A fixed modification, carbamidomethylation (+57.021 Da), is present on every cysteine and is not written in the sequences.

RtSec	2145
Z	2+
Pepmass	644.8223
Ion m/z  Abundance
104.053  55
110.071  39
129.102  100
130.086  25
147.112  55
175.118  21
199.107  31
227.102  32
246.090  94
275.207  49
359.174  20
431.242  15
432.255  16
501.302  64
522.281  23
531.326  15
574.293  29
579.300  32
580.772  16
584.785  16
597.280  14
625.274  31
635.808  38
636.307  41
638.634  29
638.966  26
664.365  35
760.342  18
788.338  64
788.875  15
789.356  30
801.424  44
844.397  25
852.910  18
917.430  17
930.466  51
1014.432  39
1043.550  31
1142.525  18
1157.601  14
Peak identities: y1 +K at 147.112, y2 +K at 275.207, y4 +PE at 501.302, y5 +Y at 664.365, y6 +H at 801.424, y7 +E at 930.466, y8 +I at 1043.550, y8++ at 522.281, y9 +N at 1157.601, y9++ at 579.300, b2 +MN at 246.090, b3 +I at 359.174, b5 +EH at 625.274, b6 +Y at 788.338, b8 +PE at 1014.432, b9 +K at 1142.525, y1-H2O at 129.102, y1-NH3 at 130.086, a5 at 597.280, a6 at 760.342, parent-NH3++ at 636.307, internal PE-CO at 199.107, internal PE at 227.102, M immonium at 104.053, H immonium at 110.071
Putative peptide: MNIEHYPEKK
Assignment confidence: near certain
Could also be: none close
Modifications: none | Calculated mass: 1287.6282 Da | Error: +1.5 ppm | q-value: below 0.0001 | Residues whose order the peaks leave open: P7-E8

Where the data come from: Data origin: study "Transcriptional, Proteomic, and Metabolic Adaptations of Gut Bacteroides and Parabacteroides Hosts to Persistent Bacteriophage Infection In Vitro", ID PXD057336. The proteins underwent trypsin digestion. Measured on Orbitrap Exploris 480 (HCD).